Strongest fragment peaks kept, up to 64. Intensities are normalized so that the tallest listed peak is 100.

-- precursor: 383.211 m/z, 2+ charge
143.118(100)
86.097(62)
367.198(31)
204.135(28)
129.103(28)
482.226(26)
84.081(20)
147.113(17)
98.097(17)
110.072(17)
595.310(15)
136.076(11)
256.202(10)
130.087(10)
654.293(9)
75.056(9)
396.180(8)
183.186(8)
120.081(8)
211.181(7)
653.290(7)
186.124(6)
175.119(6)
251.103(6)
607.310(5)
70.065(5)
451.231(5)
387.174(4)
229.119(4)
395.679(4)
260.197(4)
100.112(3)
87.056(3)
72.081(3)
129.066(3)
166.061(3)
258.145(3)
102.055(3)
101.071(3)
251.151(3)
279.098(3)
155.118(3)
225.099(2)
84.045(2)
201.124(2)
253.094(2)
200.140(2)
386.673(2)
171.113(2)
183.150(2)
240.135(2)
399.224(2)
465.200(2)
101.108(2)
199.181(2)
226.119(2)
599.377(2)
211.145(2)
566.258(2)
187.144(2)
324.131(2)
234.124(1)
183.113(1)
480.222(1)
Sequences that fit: {"LGN[+0.9840]IYGK": 0.95}
Chemical formula: C35H56N8O11; Calculated mass: 764.4069 Da; Matched intensity: 61%; Bonds covered: 4 of 6; Neutral mass: 764.407 Da
Peak annotations: 84.081 = Imm-K-NH3, 86.097 = Imm-L/I, 101.108 = Imm-K, 129.103 = y1-H2O, 130.087 = y1-NH3, 136.076 = Imm-Y, 143.118 = a2, 147.113 = y1, 171.113 = b2, 186.124 = y2-H2O, 201.124 = internal N[+0.9840]I-CO, 204.135 = y2, 229.119 = internal N[+0.9840]I, 258.145 = a3, 367.198 = y3, 399.224 = b4, 595.310 = y5

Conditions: The sample material stems from Borreliella burgdorferi. Sample details: run type: fraction series; strain: B31-5A4; extract: total proteome, high pH reversed-phase fractionation; fraction: fraction 11.